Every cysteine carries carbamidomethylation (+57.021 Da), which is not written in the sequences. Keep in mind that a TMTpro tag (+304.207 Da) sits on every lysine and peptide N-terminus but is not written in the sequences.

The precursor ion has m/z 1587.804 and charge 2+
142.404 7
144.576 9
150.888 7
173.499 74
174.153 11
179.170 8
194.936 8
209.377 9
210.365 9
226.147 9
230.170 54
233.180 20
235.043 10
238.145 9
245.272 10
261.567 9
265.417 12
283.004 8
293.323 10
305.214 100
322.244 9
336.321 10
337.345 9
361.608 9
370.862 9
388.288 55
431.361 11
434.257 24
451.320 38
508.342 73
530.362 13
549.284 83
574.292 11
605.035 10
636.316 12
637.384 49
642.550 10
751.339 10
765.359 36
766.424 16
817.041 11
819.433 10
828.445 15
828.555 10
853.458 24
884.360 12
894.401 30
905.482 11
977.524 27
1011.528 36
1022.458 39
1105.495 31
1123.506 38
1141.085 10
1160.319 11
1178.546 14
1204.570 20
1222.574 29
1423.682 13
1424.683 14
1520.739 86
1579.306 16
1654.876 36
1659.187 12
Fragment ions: 451.32 is y1 +K, 508.34 is y2 +G, 637.38 is y3 +E, 766.42 is y4 +E, 853.46 is y5 +S, 1011.53 is y7 +GT, 1423.68 is y11, 1520.74 is y12 +P, 434.26 is b1 +E, 549.28 is b2 +D, 636.32 is b3 +S, 765.36 is b4 +E, 894.40 is b5 +E, 1022.46 is b6 +Q, 1123.51 is b7 +T, 1222.57 is b8 +V, 1654.88 is b9 +K, 1105.50 is b7-18, 1204.57 is b8-18, 1579.31 is parent-17^2, 530.36 is int. KP, 305.21 is whole tag, 1424.68 is y11 M+1
Candidates:
- EDSEEQTVKPGPEEGTSEEGK (high, 99%)
Mods: only the fixed ones
Calculated monoisotopic mass: 3173.6033 Da
Explained intensity: 59%
Backbone bonds with an ion: 16 of 20
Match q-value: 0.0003
Observed mass: 3173.593 Da

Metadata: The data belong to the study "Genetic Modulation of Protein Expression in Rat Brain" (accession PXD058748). Sample origin: Rattus norvegicus. Conditions of this sample: material: whole brain. Digested with trypsin. MS2 spectra: HCD, acquired on Orbitrap Fusion.